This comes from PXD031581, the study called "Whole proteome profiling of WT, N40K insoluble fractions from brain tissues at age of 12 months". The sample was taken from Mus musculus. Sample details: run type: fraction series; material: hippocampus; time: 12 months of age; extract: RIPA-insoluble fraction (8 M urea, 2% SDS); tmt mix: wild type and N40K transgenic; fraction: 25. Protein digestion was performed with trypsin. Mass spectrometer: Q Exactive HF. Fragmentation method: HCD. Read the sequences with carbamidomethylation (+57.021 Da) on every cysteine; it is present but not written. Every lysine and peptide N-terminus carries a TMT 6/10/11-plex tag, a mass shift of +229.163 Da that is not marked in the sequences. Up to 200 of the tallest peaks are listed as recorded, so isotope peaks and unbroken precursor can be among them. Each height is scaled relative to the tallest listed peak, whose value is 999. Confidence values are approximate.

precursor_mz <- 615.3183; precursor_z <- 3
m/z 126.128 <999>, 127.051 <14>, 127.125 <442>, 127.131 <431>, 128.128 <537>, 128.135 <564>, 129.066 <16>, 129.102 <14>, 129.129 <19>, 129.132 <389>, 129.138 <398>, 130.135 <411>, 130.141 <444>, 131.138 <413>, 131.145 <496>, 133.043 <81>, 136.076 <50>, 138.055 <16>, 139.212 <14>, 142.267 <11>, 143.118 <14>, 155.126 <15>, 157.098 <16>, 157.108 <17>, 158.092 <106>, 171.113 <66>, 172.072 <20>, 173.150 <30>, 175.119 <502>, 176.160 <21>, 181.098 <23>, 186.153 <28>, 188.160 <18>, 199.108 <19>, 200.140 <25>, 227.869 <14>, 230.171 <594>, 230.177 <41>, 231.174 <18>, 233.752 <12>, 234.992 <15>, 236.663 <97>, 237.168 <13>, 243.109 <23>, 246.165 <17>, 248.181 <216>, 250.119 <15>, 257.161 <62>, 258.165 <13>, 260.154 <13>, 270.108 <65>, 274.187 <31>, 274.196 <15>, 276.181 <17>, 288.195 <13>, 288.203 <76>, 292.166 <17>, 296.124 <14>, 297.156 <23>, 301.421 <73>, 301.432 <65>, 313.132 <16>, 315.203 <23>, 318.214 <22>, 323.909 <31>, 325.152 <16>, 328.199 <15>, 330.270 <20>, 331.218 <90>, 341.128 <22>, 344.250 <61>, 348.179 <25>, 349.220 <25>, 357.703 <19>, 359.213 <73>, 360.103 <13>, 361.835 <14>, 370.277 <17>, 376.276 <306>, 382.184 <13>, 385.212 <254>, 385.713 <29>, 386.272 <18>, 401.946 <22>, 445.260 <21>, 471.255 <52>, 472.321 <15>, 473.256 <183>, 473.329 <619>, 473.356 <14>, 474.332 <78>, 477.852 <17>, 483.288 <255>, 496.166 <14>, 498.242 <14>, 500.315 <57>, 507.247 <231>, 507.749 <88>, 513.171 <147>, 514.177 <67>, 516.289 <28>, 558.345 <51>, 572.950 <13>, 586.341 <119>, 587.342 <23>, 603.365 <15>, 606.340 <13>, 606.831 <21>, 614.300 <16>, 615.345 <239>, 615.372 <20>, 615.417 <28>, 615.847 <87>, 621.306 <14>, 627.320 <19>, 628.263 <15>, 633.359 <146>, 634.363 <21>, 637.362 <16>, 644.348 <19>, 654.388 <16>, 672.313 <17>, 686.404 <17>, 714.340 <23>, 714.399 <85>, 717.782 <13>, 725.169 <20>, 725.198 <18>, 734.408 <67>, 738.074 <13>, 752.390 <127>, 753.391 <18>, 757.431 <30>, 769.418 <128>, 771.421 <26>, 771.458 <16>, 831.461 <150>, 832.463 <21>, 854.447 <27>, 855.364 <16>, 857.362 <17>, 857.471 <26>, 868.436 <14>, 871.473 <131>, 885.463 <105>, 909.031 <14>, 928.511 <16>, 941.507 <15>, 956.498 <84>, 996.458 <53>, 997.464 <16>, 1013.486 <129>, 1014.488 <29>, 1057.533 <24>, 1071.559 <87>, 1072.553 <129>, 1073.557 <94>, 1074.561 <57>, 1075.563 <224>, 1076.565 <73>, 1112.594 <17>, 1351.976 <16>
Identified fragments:
- 126.13: reporter
- 127.13: reporter
- 127.13: reporter
- 128.13: reporter
- 128.14: reporter
- 129.13: reporter
- 129.13: reporter
- 129.14: reporter
- 130.14: reporter
- 130.14: reporter
- 131.14: reporter
- 131.15: reporter
- 133.04: immonium C(cam)
- 230.17: intact tag
- 231.17: intact tag iso1
- 237.17: y(2)++
- 270.11: PGD internal
- 360.10: DED internal
- 376.28: y(1)
- 385.21: b(5)++
- 385.71: b(5)++ iso1
- 386.27: b(1)
- 472.32: a(2)
- 473.33: y(2)
- 474.33: y(2) iso1
- 483.29: b(2)-NH3
- 498.24: b(7)-H2O++
- 500.32: b(2)
- 507.25: b(7)++
- 507.75: b(7)++ iso1
- 514.18: PGDED internal
- 615.35: y(3)-H2O
- 633.36: y(3)
- 634.36: y(3) iso1
- 637.36: b(4)-NH3
- 654.39: b(4)
- 734.41: y(4)
- 752.39: b(5)-NH3
- 753.39: b(5)-NH3 iso1
- 769.42: b(5)
- 831.46: y(5)
- 832.46: y(5) iso1
- 996.46: b(7)-NH3
- 997.46: b(7)-NH3 iso1
- 1013.49: b(7)
- 1014.49: b(7) iso1
Suggested sequence: RNPGDEDPTCPK
Estimated probability: 99%
Calculated mass: 1842.9300 Da; Precursor mass error: +1.7 ppm; Share of listed intensity explained: 66%; Bond coverage: 9 of 11; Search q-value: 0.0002; Organism: Mus musculus; Neutral mass: 1842.933 Da; Residues the ladder does not order: P3-G4, E6-D7